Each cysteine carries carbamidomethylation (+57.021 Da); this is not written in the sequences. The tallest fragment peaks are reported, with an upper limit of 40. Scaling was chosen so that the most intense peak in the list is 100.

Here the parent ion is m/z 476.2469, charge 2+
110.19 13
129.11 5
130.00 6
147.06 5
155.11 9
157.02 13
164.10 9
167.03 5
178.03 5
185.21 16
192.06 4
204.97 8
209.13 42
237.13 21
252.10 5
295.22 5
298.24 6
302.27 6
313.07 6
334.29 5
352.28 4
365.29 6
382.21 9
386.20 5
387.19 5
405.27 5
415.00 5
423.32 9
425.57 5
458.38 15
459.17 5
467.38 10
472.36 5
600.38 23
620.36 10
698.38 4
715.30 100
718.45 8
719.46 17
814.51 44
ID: HVDSLSQR(+10)
Conf.: secure, 99%
Alternative assignments: none in contention
Modifications: a heavy SILAC label on R8
Elemental formula: C32[13C]6H64N10[15N]4O14
Precursor error: -1.7 ppm
Source protein: Septin-9 (SEPTIN9, Q9UHD8)
Protein positions: 77-84
Neutral mass: 950.479 Da
Residues whose order the peaks leave open: S4-S6
What each peak is:
715.30 y6
814.51 y7
209.13 a2
600.38 y5
237.13 b2
185.21 y1
467.38 precursor-H2O 2+
382.21 y3-H2O
313.07 y2
295.22 y2-H2O
334.29 b3-H2O
698.38 y6-NH3
352.28 b3

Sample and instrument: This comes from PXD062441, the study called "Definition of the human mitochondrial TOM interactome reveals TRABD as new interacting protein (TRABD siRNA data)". Sample: Homo sapiens. The protease here was trypsin. Spectra from Orbitrap Ascend, fragmentation method HCD. Fragment m/z values are accurate only to about 0.5.